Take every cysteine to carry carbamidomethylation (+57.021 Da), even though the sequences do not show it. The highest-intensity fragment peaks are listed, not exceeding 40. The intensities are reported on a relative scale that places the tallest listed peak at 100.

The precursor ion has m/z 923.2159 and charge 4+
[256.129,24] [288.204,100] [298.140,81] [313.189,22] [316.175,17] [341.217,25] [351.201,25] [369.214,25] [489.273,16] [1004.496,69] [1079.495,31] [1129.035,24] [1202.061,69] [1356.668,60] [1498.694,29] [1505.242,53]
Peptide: IAQPASLPEAPLVFVGYGLHMPEAGHDDFAGVDLR - tentative, 60%; something else - tentative, 40%
Observed mass: 3688.834 Da
Assigned peaks: y_2+ at 288.20, y_14+ at 1498.69, y_22++ at 1202.06, y_25++ at 1356.67, y_28++ at 1505.24, b_3+ at 313.19, PAS internal at 256.13, PEA internal at 298.14, PASL internal at 369.21

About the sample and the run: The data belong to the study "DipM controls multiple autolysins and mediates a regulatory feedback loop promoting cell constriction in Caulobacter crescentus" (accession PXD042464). The sample was prepared from Caulobacter vibrioides. Sample details: strain: NA1000 derivative; material: cells; extract: anti-FLAG co-immunoprecipitation after formaldehyde crosslinking. Proteolysis was carried out with trypsin. Instrument: Q Exactive Plus (fragmentation by HCD).